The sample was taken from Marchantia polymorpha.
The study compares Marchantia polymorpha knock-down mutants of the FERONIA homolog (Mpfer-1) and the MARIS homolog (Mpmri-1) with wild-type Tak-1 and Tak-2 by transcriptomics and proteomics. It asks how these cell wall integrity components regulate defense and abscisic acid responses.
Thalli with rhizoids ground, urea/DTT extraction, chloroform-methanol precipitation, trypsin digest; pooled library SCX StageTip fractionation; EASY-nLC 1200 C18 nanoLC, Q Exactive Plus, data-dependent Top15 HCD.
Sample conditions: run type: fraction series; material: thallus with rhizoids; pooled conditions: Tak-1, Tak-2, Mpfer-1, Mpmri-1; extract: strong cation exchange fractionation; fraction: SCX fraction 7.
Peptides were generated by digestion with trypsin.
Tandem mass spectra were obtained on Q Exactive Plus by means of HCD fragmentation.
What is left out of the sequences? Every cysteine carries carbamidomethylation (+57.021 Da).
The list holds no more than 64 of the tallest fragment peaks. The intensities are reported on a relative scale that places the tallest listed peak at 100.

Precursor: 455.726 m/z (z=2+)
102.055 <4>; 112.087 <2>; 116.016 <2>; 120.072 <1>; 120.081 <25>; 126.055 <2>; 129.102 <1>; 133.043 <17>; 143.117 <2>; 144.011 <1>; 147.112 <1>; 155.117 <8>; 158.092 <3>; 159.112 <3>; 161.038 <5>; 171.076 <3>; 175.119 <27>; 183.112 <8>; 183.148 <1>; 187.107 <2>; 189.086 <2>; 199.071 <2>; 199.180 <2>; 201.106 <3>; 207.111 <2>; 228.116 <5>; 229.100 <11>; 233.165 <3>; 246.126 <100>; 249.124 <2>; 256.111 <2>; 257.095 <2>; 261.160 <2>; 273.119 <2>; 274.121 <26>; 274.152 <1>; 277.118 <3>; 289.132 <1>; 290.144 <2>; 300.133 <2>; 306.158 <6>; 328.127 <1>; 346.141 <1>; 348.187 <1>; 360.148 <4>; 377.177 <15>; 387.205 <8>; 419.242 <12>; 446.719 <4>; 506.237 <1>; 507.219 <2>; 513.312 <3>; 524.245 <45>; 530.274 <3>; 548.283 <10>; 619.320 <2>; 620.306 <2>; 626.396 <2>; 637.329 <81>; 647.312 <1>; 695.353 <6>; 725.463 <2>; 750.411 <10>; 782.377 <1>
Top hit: CLLFSDR (near certain)
Chemical formula: C39H63N11O12S
Intensity explained: 75%
Cleavages seen: 6 of 6
Taxon: Marchantia polymorpha
Peak identities:
imm. R-NH3	112.087
imm. F	120.081
a1	133.043
y1-NH3	158.092
y1	175.119
internal-LF-CO	233.165
a2	246.126
b2-H2O	256.111
internal-LF	261.160
y2-NH3	273.119
b2	274.121
y2	290.144
y3-NH3	360.148
y3	377.177
b3	387.205
parent-H2O++	446.719
y4-H2O	506.237
y4-NH3	507.219
y4	524.245
y5-H2O	619.320
y5-NH3	620.306
y5	637.329
y6	750.411